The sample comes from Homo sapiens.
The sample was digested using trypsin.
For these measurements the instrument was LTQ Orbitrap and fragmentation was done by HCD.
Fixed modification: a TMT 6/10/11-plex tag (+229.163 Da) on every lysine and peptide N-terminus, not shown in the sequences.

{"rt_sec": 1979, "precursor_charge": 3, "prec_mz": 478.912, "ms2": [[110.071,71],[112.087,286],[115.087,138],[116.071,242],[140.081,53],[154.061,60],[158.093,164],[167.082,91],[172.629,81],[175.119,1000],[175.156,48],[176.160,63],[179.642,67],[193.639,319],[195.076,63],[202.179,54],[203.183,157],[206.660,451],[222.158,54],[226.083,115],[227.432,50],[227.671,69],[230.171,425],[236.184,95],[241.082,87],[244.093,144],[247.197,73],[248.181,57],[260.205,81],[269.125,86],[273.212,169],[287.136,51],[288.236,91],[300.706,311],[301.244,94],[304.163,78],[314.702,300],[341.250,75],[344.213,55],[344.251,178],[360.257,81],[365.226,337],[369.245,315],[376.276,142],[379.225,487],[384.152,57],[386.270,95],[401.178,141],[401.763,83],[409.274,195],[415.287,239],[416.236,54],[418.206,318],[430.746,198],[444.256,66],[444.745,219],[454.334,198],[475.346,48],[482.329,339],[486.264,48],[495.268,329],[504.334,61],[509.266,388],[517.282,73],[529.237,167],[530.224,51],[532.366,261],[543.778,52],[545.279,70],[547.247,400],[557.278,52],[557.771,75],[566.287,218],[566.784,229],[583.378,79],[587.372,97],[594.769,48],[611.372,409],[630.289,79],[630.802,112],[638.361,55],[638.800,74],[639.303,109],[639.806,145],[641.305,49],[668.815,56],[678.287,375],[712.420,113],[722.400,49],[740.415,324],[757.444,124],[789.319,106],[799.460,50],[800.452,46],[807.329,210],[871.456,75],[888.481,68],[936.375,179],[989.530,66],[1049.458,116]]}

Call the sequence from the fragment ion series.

The precursor m/z of 478.912 at charge 3+ translates to a neutral mass of 1433.714 Da.

y ladder, starting at 19.018 for water plus a proton, read from the C-terminus:
y1 175.119: +156.101 = R
y2 304.163: +129.044 = E
y3 418.206: +114.043 = N
y4 547.247: +129.041 = E
y5 678.287: +131.040 = M
y6 807.329: +129.042 = E
y7 936.375: +129.046 = E
y8 1049.458: +113.083 = L/I
Remaining mass between the last y ion and MH+: 385.26 = R with the terminal +229.16

The b-ion series, read from the N-terminus, with a start of 1.007 (one proton):
b1 386.270: +385.263 = R with the terminal +229.16
b(n) 757.444: +371.174 = a stretch of undetermined residues
b(n) 888.481: +131.037 = M

The peptide that matches is RIEEMENER, with a calculated mass of 1433.714 Da. The steps do not tell L from I, so the letters chosen there are not shown by the ladders.

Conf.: secure
What each peak is:
y1	175.12
b4^2	379.23
whole tag	230.17
b3-NH3	611.37
y4	547.25
b6^2	509.27
y5	678.29
b2-NH3	482.33
b4-NH3	740.42
b1^2	193.64
y3	418.21
b3^2	314.70
immonium R-NH3	112.09
b7^2+i	566.78
b5^2	444.75
b7^2	566.29
y6	807.33
y7	936.38
y4-H2O	529.24
y1-NH3	158.09
internal-EN	244.09
y3-NH3	401.18
b4	757.44
y8	1049.46
internal-EN-H2O	226.08
b8^2	630.80
y6-H2O	789.32
b1	386.27
y2	304.16
b5-NH3	871.46
b7-NH3^2	557.77
b5	888.48
b7-H2O^2	557.28
y4-NH3	530.22
y2-NH3	287.14